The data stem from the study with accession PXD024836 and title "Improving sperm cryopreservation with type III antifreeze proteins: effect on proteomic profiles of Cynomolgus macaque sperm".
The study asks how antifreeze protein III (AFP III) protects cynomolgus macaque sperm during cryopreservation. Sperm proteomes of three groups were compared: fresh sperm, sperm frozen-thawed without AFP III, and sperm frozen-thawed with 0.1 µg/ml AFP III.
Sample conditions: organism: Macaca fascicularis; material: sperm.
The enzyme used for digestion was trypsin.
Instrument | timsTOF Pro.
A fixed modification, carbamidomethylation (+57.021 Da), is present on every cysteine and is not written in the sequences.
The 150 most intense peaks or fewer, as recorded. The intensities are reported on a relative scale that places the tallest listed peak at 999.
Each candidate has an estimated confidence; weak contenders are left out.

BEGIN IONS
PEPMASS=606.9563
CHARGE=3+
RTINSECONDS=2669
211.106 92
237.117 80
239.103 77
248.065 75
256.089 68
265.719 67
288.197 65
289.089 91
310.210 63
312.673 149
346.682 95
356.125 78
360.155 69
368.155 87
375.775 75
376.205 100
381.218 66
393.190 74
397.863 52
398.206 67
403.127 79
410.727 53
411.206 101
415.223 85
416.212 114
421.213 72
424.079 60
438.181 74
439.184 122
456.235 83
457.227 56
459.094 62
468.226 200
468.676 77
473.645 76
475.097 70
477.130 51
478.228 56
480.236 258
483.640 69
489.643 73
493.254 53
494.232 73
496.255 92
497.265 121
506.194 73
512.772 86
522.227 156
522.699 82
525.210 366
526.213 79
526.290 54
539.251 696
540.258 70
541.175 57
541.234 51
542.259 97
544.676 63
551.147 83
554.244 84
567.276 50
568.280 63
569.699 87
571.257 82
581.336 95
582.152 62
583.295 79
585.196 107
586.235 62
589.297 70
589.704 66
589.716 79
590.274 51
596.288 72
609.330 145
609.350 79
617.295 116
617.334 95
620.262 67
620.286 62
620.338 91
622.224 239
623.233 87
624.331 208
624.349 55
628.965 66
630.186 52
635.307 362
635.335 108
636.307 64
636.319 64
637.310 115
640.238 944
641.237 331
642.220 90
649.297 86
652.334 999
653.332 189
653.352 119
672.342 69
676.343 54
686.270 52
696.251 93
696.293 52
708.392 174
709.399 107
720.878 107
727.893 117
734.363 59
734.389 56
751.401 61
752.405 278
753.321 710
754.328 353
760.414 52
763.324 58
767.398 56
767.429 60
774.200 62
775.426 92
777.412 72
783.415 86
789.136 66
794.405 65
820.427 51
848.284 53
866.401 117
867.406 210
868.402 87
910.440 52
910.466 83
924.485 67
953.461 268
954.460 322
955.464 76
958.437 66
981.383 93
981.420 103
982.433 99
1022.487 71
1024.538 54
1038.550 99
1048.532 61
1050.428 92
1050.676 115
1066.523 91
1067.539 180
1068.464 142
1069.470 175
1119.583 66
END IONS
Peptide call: HTK[+43.0058]EIVSDLIDSCMK [75%]; else [+43.0058]-HTKEIVSDLIDSCMK [15%]
Observed mass: 1817.847 Da
Ions assigned for the leading candidate: [(652.334, "b5"), (640.238, "y5"), (753.321, "y6"), (539.251, "b4"), (525.210, "y4"), (635.307, "b5-NH3"), (754.328, "y6 13C"), (641.237, "y5 13C"), (954.460, "b8 13C"), (953.461, "b8"), (622.224, "y5-H2O"), (468.226, "b8-H2O 2+"), (653.332, "b5 13C"), (1069.470, "y9 13C"), (522.227, "b4-NH3"), (1068.464, "y9"), (866.401, "y7"), (981.420, "y8"), (411.206, "b7-NH3 2+"), (376.205, "b6 2+"), (623.233, "y5-H2O 13C"), (368.155, "y6-H2O 2+"), (526.213, "y4 13C"), (955.464, "b8 13C2"), (248.065, "int(SC)"), (393.190, "b3-NH3"), (438.181, "y3"), (540.258, "b4 13C"), (636.307, "b5-NH3 13C"), (751.401, "b6"), (1048.532, "b9-H2O"), (457.227, "int(DLID)"), (820.427, "b7-H2O")]